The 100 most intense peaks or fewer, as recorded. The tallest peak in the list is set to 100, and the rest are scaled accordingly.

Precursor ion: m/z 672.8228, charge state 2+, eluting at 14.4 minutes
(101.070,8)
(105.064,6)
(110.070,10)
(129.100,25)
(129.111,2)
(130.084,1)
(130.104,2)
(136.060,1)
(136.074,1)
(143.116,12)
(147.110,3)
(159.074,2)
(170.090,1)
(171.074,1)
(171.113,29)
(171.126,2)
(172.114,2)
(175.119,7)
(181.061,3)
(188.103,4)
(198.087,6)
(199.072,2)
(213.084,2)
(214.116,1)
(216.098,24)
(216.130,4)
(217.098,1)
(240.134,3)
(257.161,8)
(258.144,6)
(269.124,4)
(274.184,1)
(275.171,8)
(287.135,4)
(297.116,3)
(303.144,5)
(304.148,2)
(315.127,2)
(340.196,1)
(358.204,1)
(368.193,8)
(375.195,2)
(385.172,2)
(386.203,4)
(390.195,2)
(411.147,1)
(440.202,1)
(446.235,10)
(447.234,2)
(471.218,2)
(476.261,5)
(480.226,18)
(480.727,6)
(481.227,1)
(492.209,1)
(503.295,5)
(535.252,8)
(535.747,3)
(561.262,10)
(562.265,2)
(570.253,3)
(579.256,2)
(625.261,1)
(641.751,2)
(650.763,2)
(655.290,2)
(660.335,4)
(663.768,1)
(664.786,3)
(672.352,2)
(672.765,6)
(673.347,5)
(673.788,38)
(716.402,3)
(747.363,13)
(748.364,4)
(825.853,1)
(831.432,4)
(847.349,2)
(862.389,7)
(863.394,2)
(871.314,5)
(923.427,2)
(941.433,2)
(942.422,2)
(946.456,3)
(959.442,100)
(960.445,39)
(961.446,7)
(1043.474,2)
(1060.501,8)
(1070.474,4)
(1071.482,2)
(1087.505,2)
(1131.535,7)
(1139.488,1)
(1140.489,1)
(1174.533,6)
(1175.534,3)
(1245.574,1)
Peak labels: 101.07 [immonium Q], 143.12 [a2], 171.11 [b2], 175.12 [y1], 188.10 [SQ-CO internal], 198.09 [SQ-H2O internal], 216.10 [SQ internal], 240.13 [b3-H2O], 258.14 [b3], 287.14 [y2-NH3], 368.19 [b4-H2O], 375.20 [y3], 386.20 [b4], 446.24 [y4], 447.23 [y4 iso1], 471.22 [y9-H2O++], 480.23 [y9++], 480.73 [y9++ iso1], 481.23 [y9++ iso2], 535.25 [y10-H2O++], 561.26 [y5], 562.27 [y5 iso1], 579.26 [y11-NH3++], 660.34 [y6], 747.36 [y7], 748.36 [y7 iso1], 862.39 [y8], 863.39 [y8 iso1], 941.43 [y9-H2O], 942.42 [y9-NH3], 959.44 [y9], 960.45 [y9 iso1], 961.45 [y9 iso2], 1070.47 [y10-NH3], 1071.48 [y10-NH3 iso1], 1087.51 [y10], 1174.53 [y11], 1175.53 [y11 iso1], 1245.57 [y12]
Best match: VASQPDSVDAAER
Match probability: 99%
Formula: C54H89N17O23
Calculated mass: 1343.6317 Da
Explained intensity: 62%
Cleavages seen: 11 of 12
Species: Homo sapiens
Order not shown by the fragments: A11-E12

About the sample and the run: Organism of origin: Homo sapiens. The sample: run type: fraction series; strain: Hep3B; material: cells; health: hepatocellular carcinoma; method: Q Exactive, data-dependent LC-MS/MS; fraction: fraction 14. Fragmentation | HCD.